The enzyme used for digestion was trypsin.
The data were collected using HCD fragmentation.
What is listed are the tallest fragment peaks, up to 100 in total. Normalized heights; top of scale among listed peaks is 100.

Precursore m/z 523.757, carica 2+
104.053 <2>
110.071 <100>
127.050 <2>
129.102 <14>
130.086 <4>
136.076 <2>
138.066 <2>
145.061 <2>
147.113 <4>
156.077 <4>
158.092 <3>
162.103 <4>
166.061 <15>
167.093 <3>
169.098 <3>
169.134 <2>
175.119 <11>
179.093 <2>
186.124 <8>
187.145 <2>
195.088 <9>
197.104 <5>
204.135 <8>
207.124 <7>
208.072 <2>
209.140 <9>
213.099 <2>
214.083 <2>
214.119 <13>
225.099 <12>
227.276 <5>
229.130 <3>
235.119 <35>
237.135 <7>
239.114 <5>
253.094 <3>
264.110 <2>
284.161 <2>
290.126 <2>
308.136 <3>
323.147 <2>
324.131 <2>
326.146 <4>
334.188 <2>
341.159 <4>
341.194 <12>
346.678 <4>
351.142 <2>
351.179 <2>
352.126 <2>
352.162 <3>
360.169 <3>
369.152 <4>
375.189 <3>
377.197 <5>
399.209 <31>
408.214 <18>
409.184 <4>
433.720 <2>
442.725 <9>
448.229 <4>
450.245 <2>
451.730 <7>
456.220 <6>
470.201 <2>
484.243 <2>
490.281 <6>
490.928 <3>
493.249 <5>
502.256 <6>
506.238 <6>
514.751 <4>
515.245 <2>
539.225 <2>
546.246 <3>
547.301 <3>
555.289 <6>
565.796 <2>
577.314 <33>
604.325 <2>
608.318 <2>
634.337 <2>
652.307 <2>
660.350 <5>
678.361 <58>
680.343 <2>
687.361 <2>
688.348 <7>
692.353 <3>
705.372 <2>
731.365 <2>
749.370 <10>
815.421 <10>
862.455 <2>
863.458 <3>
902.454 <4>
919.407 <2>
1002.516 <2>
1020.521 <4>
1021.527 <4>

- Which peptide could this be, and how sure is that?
  [Carbamyl]-TSHTSIMAR [fairly confident]

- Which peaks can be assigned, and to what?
  104.053: imm M, 110.071: imm H, 145.061: b1, 158.092: y1-NH3, 175.119: y1, 197.104: internal-SH-CO, 214.083: b2-H2O, 225.099: internal-SH, 229.130: y2-NH3, 239.114: internal-HT, 308.136: internal-SHT-H2O, 326.146: internal-SHT, 341.159: a3, 351.142: b3-H2O, 360.169: y3-NH3, 369.152: b3, 377.197: y3, 399.209: y7-H2O(2+), 408.214: y7(2+), 442.725: y8-H2O(2+), 451.730: y8(2+), 470.201: b4, 490.281: y4, 514.751: precursor-H2O(2+), 515.245: precursor-NH3(2+), 539.225: b5-H2O, 577.314: y5, 652.307: b6-H2O, 660.350: y6-H2O, 678.361: y6, 815.421: y7, 902.454: y8

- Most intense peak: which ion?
  At m/z 110.071 the ion is imm H, which denotes the immonium ion of histidine.